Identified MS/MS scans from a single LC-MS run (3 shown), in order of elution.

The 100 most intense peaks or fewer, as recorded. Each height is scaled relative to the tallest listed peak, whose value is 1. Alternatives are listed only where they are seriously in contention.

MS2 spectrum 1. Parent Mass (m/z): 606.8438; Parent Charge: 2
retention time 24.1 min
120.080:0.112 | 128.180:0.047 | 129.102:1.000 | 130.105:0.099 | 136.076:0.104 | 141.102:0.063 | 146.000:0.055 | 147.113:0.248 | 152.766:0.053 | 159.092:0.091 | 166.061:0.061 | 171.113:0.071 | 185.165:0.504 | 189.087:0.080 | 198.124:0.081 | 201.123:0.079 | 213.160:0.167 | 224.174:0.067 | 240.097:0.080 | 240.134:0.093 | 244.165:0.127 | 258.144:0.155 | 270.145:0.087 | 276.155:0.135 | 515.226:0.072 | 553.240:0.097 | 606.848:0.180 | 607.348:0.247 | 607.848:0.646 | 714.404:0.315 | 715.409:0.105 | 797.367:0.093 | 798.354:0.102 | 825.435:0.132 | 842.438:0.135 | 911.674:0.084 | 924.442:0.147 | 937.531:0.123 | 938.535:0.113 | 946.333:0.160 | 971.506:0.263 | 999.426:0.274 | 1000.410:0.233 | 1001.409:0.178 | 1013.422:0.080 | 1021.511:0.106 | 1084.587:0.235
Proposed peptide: KIEQPLLDEK (0.99)
Chemical formula: C54H93N13O18
Matched intensity: 44%
Backbone bonds with an ion: 5 of 9
Stretches of unproven order: E3-Q4, P5-D8
Fragment ions: 129.102: y1-H2O | 714.404: y6 | 971.506: y8 | 147.113: y1 | 607.348: precursor++ M+1 | 1084.587: y9 | 606.848: precursor++ | 258.144: y2-H2O | 276.155: y2 | 825.435: y7-NH3 | 937.531: b8 | 938.535: b8 M+1 | 715.409: y6 M+1 | 130.105: y1-H2O M+1 | 224.174: b2-H2O

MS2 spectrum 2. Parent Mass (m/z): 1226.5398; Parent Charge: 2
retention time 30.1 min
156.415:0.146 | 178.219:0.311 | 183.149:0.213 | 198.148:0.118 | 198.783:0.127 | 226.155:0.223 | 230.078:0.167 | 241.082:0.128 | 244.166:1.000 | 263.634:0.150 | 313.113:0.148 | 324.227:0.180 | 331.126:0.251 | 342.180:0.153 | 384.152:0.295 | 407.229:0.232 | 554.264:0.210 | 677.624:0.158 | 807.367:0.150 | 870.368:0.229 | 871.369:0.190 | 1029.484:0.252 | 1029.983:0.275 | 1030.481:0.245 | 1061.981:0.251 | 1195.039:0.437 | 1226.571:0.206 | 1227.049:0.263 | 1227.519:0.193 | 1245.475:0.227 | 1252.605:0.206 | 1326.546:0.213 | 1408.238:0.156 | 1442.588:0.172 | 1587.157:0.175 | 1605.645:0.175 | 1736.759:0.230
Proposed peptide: NDTPIIGHYDVNNEGSGDM(ox)YPK (0.90)
Chemical formula: C104H154N28O39S
Matched intensity: 33%
Backbone bonds with an ion: 6 of 21
Stretches of unproven order: N1-D2, P4-E14, G15-D18, P21-K22
Fragment ions: 244.166: y2 | 331.126: b3 | 407.229: y3 | 870.368: y8 | 226.155: y2-H2O | 554.264: y4 | 871.369: y8 M+1 | 324.227: internal PII | 230.078: b2 | 313.113: b3-H2O

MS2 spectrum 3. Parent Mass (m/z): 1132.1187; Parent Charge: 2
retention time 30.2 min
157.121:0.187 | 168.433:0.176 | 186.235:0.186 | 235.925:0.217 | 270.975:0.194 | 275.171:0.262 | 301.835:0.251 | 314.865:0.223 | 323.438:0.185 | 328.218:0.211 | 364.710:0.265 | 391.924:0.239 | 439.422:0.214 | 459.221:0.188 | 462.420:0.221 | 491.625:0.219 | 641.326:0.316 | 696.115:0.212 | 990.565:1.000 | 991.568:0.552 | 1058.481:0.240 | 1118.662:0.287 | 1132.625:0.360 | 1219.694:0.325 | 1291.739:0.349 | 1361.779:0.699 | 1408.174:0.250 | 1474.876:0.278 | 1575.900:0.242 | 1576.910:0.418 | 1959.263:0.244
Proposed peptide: SVQSGQTTIAATKPIIGTYAAGK (0.90)
Chemical formula: C99H167N27O33
Matched intensity: 46%
Backbone bonds with an ion: 8 of 22
Stretches of unproven order: S1-G5, Q6-T7, P14-A20, A21-K23
Fragment ions: 990.565: y10 | 1361.779: y14 | 991.568: y10 M+1 | 1576.910: y16 M+1 | 1219.694: y12 | 1118.662: y11 | 1474.876: y15 | 275.171: y3 | 1575.900: y16 | 459.221: b5

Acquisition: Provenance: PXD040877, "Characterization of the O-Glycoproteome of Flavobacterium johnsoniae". Organism(s): Flavobacterium johnsoniae UW101. Conditions of this sample: strain: UW101; extract: SDS-PAGE gel bands, trypsin digest. The protease used was trypsin. Instrument = Orbitrap Fusion Lumos.